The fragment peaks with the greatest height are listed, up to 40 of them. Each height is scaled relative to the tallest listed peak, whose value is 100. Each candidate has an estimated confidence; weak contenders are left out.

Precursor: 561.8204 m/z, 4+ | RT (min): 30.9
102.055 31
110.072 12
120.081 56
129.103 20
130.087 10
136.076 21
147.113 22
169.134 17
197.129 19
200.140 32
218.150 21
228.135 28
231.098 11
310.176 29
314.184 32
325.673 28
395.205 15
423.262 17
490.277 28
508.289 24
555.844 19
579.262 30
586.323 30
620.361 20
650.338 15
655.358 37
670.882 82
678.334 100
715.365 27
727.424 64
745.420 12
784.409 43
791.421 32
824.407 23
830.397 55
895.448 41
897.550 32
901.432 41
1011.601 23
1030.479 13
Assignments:
| m/z | ion |
|---|---|
| 678.334 | b8 |
| 670.882 | y12^2+ |
| 727.424 | y13^2+ |
| 791.421 | b9 |
| 200.140 | y2-H2O |
| 897.550 | y8 |
| 102.055 | immonium E |
| 579.262 | b7 |
| 1011.601 | y9 |
| 147.113 | y1 |
| 218.150 | y2 |
| 129.103 | y1-H2O |
| 620.361 | y11^2+ |
| 555.844 | y10^2+ |
| 650.338 | a8 |
| 110.072 | immonium H |
| 130.087 | y1-NH3 |
Possible peptides:
1. AAGHGANVIITEVNPIRALEAK | 90%
Chemical formula: C98H166N30O30; Matched intensity: 47%; Protein: S-inosyl-L-homocysteine hydrolase (ahcY, Q6LYR8); Protein positions: 224-245; Precursor neutral mass: 2243.252 Da
Likely co-fragmented peptide: AVHSLFEADEYLYK/3 at m/z 562.28, with y2 310.176, b4 395.205, y3 423.262, b5 508.289, y4 586.323, b6 655.358, y5 715.365, y6 830.397, y7 901.432, y8 1030.479

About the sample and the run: Species in the dataset: Nitratidesulfovibrio vulgaris str. Hildenborough and Methanococcus maripaludis S2. Recorded for this sample: treatment: monoculture; material: whole cells; medium: CCMA medium, anaerobic, 37 °C; time: stationary phase. Digest: trypsin. Spectra from Orbitrap Exploris 480, fragmentation method HCD.